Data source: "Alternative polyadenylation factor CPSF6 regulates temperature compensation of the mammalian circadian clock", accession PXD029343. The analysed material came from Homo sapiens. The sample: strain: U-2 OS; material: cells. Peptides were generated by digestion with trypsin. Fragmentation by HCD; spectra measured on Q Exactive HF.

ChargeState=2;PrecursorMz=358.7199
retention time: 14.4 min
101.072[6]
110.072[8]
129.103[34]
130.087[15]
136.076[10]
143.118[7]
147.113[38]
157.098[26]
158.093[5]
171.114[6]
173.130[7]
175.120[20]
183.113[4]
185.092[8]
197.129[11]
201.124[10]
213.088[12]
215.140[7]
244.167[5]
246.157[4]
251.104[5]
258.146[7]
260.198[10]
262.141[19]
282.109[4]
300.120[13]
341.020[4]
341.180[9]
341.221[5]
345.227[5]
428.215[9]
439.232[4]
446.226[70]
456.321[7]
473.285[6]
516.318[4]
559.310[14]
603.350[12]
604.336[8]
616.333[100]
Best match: ISALQGK
Confidence in the match: 0.65
Not ruled out: LSGALQK (confidence 0.05)
What each peak is, assuming the first:
147.113,y_1
516.318,y_5
603.350,y_6
201.124,b_2
129.103,y_1-H2O
130.087,y_1-NH3
183.113,b_2-H2O
173.130,a_2
244.167,a_3
101.072,imm Q